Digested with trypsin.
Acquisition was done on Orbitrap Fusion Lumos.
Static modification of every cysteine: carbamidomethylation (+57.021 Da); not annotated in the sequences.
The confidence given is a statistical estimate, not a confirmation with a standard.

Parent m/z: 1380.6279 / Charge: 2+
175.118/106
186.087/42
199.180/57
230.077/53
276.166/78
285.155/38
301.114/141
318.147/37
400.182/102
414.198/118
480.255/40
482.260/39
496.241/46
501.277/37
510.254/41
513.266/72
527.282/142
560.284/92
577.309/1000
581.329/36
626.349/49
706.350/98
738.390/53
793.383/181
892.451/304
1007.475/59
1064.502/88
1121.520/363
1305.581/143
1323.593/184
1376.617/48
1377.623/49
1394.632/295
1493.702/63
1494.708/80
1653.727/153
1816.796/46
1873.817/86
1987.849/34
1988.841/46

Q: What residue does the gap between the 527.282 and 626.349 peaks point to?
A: Difference 99.067, in line with valine (V) (residue mass 99.068).

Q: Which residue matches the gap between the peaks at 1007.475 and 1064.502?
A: gap=57.027; residue=glycine (G); residue mass=57.021

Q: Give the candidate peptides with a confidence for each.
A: IIDNAVM(ox)NGYCVAW(ox)GGDVSEPGFTR
Confidence: probable, 90%

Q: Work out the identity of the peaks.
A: y1 (175.118), int NA (186.087), a2 (199.180), int DN (230.077), y2 (276.166), int NAV (285.155), int DNA (301.114), int AVM(ox) (318.147), int DNAV (400.182), int IDNA (414.198), y4 (480.255), b5-NH3 (510.254), b5 (527.282), y5-NH3 (560.284), y5 (577.309), b6 (626.349), y6 (706.350), y7 (793.383), y8 (892.451), y9 (1007.475), y10 (1064.502), y11 (1121.520), y12-H2O (1305.581), y12 (1323.593), y13-H2O (1376.617), y13-H2O isotope (1377.623), y13 (1394.632), y14 (1493.702), y14 isotope (1494.708), y15 (1653.727), y16 (1816.796), y17 (1873.817), y18 (1987.849), y18 isotope (1988.841)

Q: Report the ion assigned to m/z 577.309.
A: The ion y5 accounts for m/z 577.309: the last 5 residues (PGFTR), charge 1+.

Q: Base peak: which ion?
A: The signal at m/z 577.309 is annotated y5: the last 5 residues (PGFTR), charge 1+.